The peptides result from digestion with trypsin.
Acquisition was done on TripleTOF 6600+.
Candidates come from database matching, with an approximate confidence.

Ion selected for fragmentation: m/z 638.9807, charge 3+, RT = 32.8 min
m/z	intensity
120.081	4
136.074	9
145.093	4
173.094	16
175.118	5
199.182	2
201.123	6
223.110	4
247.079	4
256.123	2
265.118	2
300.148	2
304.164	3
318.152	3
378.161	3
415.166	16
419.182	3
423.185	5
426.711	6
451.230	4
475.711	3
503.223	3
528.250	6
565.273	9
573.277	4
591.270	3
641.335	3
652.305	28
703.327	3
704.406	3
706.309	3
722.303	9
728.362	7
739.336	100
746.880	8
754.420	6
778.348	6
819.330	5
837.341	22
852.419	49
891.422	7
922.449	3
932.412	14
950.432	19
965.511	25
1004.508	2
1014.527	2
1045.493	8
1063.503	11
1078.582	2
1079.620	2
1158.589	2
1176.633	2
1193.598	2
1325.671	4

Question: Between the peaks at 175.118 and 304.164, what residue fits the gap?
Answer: Here the gap is 129.046, a match for glutamate (E) with its residue mass of 129.043.

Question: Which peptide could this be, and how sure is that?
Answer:
1. ATYSPAMDILISSNFER (99%)

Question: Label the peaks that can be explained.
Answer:
imm. F	120.081
imm. Y	136.074
b2	173.094
y1	175.118
internal IS	201.123
internal TY	265.118
y2	304.164
internal PAMD	415.166
b4	423.185
y7^2	426.711
y3	451.230
internal PAMDI	528.250
y4	565.273
b6-18	573.277
b6	591.270
internal PAMDIL	641.335
y5	652.305
y6-17	722.303
y6	739.336
y13^2	746.880
b8-18	819.330
b8	837.341
y7	852.419
y16^2	922.449
b9-18	932.412
b9	950.432
y8	965.511
b10-18	1045.493
b10	1063.503
y9	1078.582
b11-18	1158.589
y10	1193.598